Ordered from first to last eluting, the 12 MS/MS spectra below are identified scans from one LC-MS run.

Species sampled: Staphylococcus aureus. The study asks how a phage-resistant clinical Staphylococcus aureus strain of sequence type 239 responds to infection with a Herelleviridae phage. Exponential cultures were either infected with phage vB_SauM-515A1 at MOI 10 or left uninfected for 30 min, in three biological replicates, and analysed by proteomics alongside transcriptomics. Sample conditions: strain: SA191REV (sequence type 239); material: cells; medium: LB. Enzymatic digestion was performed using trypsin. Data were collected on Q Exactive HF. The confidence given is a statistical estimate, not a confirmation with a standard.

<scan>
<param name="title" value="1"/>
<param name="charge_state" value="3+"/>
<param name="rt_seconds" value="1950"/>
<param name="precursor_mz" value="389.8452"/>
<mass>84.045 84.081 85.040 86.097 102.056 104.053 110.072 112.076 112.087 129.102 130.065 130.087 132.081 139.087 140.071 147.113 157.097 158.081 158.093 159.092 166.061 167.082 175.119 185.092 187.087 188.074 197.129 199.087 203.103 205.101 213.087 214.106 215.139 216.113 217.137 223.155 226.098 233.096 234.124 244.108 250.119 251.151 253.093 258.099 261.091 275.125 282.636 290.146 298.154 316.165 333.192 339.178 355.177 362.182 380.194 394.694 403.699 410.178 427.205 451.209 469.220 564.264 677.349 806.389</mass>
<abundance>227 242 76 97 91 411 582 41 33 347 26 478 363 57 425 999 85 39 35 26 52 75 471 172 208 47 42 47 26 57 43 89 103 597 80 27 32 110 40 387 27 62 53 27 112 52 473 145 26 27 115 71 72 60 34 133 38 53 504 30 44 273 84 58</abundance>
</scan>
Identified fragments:
y(1) +R 175.119
y(2) +D 290.146
y(3) +H 427.205
y(3)++ 214.106
y(4) +H 564.264
y(4)++ 282.636
y(5) +I 677.349
y(5)++ 339.178
y(6) +E 806.389
y(6)++ 403.699
y(7)++ +M 469.220
y(1)-NH3 158.093
y(3)-NH3 410.178
y(3)-H2O++ 205.101
y(6)-H2O++ 394.694
b(2)-H2O 213.087
a(1) 102.056
a(2) 203.103
int EIH-H2O 362.182
int EIH 380.194
imm E-H2O 84.045
imm L/I 86.097
imm M 104.053
imm H 110.072
imm R-NH3 112.087
Peptide candidates: {"ETMEIHHDR": 0.99}
Share of listed intensity explained: 41% | Protein's organism: Staphylococcus aureus | Observed mass: 1166.514 Da | Residues whose order the peaks leave open: E1-T2

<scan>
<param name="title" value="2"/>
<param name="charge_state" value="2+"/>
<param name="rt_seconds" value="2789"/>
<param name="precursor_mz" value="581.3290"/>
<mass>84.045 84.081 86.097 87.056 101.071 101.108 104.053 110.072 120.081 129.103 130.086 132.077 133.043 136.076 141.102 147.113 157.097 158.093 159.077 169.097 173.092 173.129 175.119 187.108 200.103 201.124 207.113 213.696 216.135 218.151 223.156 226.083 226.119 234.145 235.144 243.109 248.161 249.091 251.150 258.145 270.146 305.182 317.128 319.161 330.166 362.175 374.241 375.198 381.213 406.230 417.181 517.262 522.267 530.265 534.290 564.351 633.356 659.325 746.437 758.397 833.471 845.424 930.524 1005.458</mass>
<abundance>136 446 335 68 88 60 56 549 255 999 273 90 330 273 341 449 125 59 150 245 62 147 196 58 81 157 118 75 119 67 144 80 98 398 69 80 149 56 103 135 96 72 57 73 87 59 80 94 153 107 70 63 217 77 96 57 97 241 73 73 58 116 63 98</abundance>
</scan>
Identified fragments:
y(1) +K 147.113
y(2) +A 218.151
y(4) +GV 374.241
y(9) 833.471
b(2) +TG 159.077
b(3) +V 258.145
y(1)-H2O 129.103
y(1)-NH3 130.086
y(2)-NH3 201.124
imm K-NH3 84.081
imm K 101.108
Peptide candidates: {"TGVATASTVGVAK": 0.90}
Share of listed intensity explained: 29% | Protein's organism: Staphylococcus aureus | Observed mass: 1160.643 Da | Residues whose order the peaks leave open: T1-G2, T5-V9, G10-V11

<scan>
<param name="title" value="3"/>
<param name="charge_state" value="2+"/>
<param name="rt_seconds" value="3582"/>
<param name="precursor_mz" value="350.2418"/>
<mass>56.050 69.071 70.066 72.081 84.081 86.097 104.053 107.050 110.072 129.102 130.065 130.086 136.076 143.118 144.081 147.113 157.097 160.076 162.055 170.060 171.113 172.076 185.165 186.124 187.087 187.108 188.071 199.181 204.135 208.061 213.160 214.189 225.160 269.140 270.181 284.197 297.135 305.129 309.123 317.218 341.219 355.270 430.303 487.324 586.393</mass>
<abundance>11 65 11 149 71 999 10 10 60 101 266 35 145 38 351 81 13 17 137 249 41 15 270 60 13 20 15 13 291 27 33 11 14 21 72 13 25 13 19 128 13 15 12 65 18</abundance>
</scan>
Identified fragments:
y(1) +K 147.113
y(2) +G 204.135
y(3) +I 317.218
y(4) +L 430.303
y(5) +G 487.324
y(6) +V 586.393
b(2) +IV 213.160
b(3) +G 270.181
y(1)-H2O 129.102
y(1)-NH3 130.086
y(2)-H2O 186.124
y(2)-NH3 187.108
a(2) 185.165
int GL-CO 143.118
int VG 157.097
int GL 171.113
int GLI 284.197
int GLIG 341.219
imm V 72.081
imm K-NH3 84.081
imm L/I 86.097
Peptide candidates: {"IVGLIGK": 0.98}
Share of listed intensity explained: 62% | Observed mass: 698.469 Da | Residues whose order the peaks leave open: none

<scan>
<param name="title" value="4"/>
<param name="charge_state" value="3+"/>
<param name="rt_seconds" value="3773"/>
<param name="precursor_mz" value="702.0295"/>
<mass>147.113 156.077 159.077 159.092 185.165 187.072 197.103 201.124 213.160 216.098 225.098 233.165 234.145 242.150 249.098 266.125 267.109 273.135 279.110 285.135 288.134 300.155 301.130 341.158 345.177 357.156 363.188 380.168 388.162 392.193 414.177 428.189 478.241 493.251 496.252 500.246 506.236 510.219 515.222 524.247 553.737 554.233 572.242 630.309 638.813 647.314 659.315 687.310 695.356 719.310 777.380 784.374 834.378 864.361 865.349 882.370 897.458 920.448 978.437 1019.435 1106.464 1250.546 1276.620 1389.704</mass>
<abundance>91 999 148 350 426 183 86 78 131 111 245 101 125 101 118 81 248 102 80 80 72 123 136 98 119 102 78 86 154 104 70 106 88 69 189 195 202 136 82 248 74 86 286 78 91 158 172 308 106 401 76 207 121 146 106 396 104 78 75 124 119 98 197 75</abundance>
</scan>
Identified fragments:
y(1) +K 147.113
y(2) +S 234.145
y(3) +E 363.188
y(4) +H 500.246
y(5) +F 647.314
y(6) +H 784.374
y(7) +I 897.458
y(11) 1276.620
y(11)++ 638.813
y(12) +L 1389.704
y(12)++ 695.356
b(2) +VL 213.160
y(3)-H2O 345.177
a(2) 185.165
int GGHQ 380.168
int FHE 414.177
imm W 159.092
Peptide candidates: {"VLQSTWLGGHQIHFHESK": 0.99}
Share of listed intensity explained: 26% | Observed mass: 2103.067 Da | Residues whose order the peaks leave open: V1-L2, Q3-W6, G8-Q11

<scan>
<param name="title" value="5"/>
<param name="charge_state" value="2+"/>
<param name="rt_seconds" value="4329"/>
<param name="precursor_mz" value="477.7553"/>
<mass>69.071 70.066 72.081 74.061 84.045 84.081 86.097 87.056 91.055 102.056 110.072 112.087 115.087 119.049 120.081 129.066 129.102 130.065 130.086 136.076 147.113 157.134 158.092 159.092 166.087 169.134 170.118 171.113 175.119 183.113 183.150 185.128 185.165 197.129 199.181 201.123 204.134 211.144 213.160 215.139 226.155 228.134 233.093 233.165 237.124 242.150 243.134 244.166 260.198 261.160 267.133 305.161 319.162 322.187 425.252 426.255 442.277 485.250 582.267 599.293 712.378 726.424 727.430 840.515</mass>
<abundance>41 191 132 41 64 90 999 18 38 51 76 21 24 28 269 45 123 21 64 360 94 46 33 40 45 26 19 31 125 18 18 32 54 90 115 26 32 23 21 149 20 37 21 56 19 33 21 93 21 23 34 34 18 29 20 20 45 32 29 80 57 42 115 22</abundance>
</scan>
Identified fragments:
y(1) +R 175.119
y(2) +F 322.187
y(3) +Y 485.250
y(4) +N 599.293
y(5) +I 712.378
b(2) +EI 243.134
y(1)-NH3 158.092
y(2)-NH3 305.161
y(4)-NH3 582.267
a(1) 102.056
a(2) 215.139
int IN 228.134
imm E-H2O 84.045
imm L/I 86.097
imm N 87.056
imm R-NH3 112.087
imm F 120.081
imm Y 136.076
Peptide candidates: {"EIINYFR": 0.98}
Share of listed intensity explained: 52% | Observed mass: 953.496 Da | Residues whose order the peaks leave open: E1-I2

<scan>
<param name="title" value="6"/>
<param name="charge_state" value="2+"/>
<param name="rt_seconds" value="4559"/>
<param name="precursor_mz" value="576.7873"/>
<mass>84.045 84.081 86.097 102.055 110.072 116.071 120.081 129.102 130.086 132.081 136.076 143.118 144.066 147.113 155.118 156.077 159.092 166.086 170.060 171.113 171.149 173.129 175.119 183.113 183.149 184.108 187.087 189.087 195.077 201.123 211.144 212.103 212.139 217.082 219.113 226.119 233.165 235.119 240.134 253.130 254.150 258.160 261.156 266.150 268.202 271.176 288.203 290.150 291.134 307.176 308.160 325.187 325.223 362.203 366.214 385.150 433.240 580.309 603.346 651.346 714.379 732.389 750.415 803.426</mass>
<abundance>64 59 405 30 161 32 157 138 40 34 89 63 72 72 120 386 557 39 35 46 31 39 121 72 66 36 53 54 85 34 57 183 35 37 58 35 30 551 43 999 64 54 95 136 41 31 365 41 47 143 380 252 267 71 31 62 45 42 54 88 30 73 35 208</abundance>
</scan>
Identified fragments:
y(1) +K 147.113
y(2) +N 261.156
y(3) +T 362.203
y(4) +A 433.240
y(5) +F 580.309
y(6) +A 651.346
y(7) +V 750.415
b(2) +DT 217.082
y(1)-H2O 129.102
y(1)-NH3 130.086
b(3)-H2O 385.150
a(2) 189.087
imm K-NH3 84.081
imm F 120.081
imm W 159.092
Peptide candidates: {"DTWVAFATNK": 0.98}
Share of listed intensity explained: 20% | Observed mass: 1151.560 Da | Residues whose order the peaks leave open: D1-T2

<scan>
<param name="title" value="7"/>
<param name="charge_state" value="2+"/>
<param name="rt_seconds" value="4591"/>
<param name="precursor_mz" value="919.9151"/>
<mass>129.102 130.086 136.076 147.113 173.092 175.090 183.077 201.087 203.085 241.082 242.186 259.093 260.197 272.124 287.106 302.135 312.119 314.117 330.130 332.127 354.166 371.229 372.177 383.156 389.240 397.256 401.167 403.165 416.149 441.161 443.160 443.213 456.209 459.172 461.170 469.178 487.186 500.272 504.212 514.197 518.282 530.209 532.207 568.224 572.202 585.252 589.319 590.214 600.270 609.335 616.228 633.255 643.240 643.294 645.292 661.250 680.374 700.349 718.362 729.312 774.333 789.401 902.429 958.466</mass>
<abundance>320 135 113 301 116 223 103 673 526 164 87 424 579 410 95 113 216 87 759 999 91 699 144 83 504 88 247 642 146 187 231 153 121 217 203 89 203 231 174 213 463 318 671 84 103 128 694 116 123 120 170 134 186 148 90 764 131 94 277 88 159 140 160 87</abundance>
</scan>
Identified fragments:
y(1) +K 147.113
y(2) +L 260.197
y(3) +H 397.256
y(5) +PD 609.335
y(6) +A 680.374
y(8) +YD 958.466
b(3) +SDV 302.135
y(1)-H2O 129.102
y(1)-NH3 130.086
y(2)-H2O 242.186
imm Y 136.076
Peptide candidates: {"SDVYDGMLYDAPDHLK": 0.90}
Share of listed intensity explained: 13% | Observed mass: 1837.816 Da | Residues whose order the peaks leave open: S1-V3, Y4-L8, Y9-D10, P12-D13

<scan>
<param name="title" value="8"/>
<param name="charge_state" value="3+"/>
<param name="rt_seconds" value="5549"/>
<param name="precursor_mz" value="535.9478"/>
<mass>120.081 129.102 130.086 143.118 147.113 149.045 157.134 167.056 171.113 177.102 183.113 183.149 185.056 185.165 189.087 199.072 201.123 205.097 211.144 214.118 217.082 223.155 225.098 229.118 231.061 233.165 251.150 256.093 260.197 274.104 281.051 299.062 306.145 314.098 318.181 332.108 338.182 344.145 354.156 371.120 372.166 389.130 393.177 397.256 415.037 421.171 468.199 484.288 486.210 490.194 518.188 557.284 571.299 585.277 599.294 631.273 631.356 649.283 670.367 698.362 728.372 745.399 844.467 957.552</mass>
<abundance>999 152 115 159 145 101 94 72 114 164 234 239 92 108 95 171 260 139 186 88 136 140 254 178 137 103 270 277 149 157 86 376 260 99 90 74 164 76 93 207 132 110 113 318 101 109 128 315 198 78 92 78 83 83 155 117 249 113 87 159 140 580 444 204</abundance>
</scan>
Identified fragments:
y(1) +K 147.113
y(2) +L 260.197
y(3) +H 397.256
y(4) +S 484.288
y(5) +F 631.356
y(6) +N 745.399
y(7) +V 844.467
y(8) +L 957.552
b(2) +LD 229.118
b(3) +D 344.145
b(6) +TGF 649.283
y(1)-H2O 129.102
y(1)-NH3 130.086
y(6)-NH3 728.372
b(6)-H2O 631.273
a(2) 201.123
int DTG-H2O 256.093
int DTG 274.104
int TGF 306.145
int DDT-H2O 314.098
int GFL 318.181
int DDT 332.108
int SHL 338.182
int FSH-H2O 354.156
int FSH 372.166
int DDTG 389.130
int DTGF 421.171
int NFSH 486.210
imm F 120.081
Peptide candidates: {"LDDTGFLVNFSHLK": 0.99}
Share of listed intensity explained: 56% | Protein's organism: Staphylococcus aureus | Observed mass: 1604.822 Da | Residues whose order the peaks leave open: L1-D2, T4-F6

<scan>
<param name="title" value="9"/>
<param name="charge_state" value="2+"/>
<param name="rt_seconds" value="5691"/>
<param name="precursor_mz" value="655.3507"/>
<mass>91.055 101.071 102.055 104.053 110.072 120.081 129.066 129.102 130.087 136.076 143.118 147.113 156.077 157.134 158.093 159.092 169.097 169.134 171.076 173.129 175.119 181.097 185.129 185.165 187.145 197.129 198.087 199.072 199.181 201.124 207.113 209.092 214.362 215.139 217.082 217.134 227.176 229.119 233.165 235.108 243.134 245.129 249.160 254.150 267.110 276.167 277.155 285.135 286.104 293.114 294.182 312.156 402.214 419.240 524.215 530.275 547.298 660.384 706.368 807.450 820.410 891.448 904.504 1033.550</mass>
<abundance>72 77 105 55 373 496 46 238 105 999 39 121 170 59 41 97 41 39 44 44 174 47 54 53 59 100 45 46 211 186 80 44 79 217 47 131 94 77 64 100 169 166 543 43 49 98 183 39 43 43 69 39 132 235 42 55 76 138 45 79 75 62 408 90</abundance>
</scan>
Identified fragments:
y(1) +R 175.119
y(3) +PF 419.240
y(4) +Q 547.298
y(5) +L 660.384
y(6) +F 807.450
y(7) +P 904.504
y(8) +E 1033.550
b(2) +IY 277.155
y(1)-NH3 158.093
y(3)-NH3 402.214
y(4)-NH3 530.275
a(2) 249.160
int PF-CO 217.134
int PF 245.129
int YE 293.114
imm Q 101.071
imm E 102.055
imm F 120.081
imm Y 136.076
Peptide candidates: {"IYEPFLQPFR": 0.99}
Share of listed intensity explained: 52% | Observed mass: 1308.687 Da | Residues whose order the peaks leave open: I1-Y2, P8-F9

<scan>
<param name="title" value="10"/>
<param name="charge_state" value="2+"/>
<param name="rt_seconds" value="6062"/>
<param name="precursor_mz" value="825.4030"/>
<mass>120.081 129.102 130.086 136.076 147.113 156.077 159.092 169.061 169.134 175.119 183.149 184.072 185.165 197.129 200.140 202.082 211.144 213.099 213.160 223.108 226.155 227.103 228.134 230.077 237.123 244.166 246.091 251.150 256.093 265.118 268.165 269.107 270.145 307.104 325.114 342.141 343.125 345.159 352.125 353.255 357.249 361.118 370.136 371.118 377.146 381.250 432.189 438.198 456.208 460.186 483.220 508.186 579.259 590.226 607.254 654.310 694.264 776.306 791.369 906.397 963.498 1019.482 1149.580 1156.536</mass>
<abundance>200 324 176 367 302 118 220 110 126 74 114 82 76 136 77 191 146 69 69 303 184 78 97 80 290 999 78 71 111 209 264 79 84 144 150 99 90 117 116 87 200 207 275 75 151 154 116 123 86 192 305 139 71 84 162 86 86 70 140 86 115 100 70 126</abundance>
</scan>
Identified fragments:
y(1) +K 147.113
y(2) +P 244.166
y(3) +I 357.249
y(8) 963.498
y(9) +W 1149.580
y(1)-H2O 129.102
y(1)-NH3 130.086
y(2)-H2O 226.155
b(2)-H2O 169.061
b(3)-H2O 256.093
b(4)-H2O 370.136
b(4)-NH3 371.118
b(5)-H2O 483.220
int NMV 345.159
int DNM 361.118
int FDN 377.146
int DNMV 460.186
int FDNM 508.186
imm F 120.081
imm W 159.092
Peptide candidates: {"EGSNLWFDNMVIPK": 0.90}
Share of listed intensity explained: 45% | Observed mass: 1648.791 Da | Residues whose order the peaks leave open: E1-L5, F7-V11

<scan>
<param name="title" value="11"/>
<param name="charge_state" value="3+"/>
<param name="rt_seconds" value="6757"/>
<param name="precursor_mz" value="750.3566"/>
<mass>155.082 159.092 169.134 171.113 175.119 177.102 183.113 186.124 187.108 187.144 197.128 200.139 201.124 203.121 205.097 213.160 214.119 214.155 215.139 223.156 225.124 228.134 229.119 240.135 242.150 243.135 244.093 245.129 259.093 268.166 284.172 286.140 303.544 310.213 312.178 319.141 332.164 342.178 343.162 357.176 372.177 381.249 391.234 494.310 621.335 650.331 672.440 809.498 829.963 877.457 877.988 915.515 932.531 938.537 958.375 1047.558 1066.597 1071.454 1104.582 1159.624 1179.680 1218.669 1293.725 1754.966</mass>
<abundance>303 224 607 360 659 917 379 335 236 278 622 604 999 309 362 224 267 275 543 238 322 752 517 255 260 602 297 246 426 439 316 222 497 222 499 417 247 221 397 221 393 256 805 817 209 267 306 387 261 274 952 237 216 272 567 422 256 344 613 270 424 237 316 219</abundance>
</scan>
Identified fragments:
y(3) +PFK 391.234
y(5) +MQ 650.331
y(7) +NI 877.457
y(9) +GL 1047.558
b(8) 958.375
b(9) +I 1071.454
imm W 159.092
Peptide candidates: {"DTMTGHWEIMGLNIMQPFK": 0.90}
Share of listed intensity explained: 11% | Protein's organism: Staphylococcus aureus | Observed mass: 2248.048 Da | Residues whose order the peaks leave open: D1-E8, G11-L12, N13-I14, M15-Q16, P17-K19
Probably mixed in: GFNVQIEELIGDFYKPIHK, charge 3, m/z 749.73; its peaks: b(2) 205.097, y(2) 284.172, b(3) 319.141, y(4) 494.310, y(7) 932.531, y(9) 1104.582

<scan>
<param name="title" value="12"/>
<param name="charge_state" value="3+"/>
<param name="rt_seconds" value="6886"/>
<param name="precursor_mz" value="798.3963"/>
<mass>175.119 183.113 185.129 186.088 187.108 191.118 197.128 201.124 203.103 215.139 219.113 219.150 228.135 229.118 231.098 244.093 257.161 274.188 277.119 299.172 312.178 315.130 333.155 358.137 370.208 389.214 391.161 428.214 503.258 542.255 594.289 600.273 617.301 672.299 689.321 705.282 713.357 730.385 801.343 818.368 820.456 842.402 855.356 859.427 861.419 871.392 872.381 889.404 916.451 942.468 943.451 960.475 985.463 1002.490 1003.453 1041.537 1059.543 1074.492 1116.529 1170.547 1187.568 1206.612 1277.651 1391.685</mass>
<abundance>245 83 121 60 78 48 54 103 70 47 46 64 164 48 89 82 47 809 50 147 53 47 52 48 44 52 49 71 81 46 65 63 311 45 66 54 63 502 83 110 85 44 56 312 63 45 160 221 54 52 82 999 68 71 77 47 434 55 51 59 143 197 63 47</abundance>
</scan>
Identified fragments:
y(1) +R 175.119
y(2) +V 274.188
y(3) +D 389.214
y(4) +N 503.258
y(5) +N 617.301
y(6) +L 730.385
y(7) +E 859.427
y(8) +T 960.475
y(9) +V 1059.543
y(10) +F 1206.612
y(11) +A 1277.651
y(12) +N 1391.685
b(2) +IA 185.129
b(3) +N 299.172
b(4) +E 428.214
b(5) +N 542.255
b(6) +F 689.321
b(7) +E 818.368
b(8) +A 889.404
b(9) +L 1002.490
b(10) +N 1116.529
b(11) +A 1187.568
y(2)-NH3 257.161
y(5)-NH3 600.273
y(6)-NH3 713.357
y(7)-NH3 842.402
y(8)-H2O 942.468
y(8)-NH3 943.451
y(9)-H2O 1041.537
b(6)-NH3 672.299
b(7)-NH3 801.343
b(8)-H2O 871.392
b(8)-NH3 872.381
b(9)-NH3 985.463
b(11)-NH3 1170.547
int VT-H2O 183.113
int AN 186.088
int AF-CO 191.118
int VT 201.124
int TE-CO 203.103
int AF 219.113
int LN 228.135
int TE 231.098
int NE 244.093
int FE 277.119
int ANE 315.130
int NAF 333.155
int NEN 358.137
int ALNA 370.208
int ENF 391.161
Peptide candidates: {"IANENFEALNAFVTELNNDVR": 0.99}
Share of listed intensity explained: 89% | Observed mass: 2392.167 Da | Residues whose order the peaks leave open: I1-A2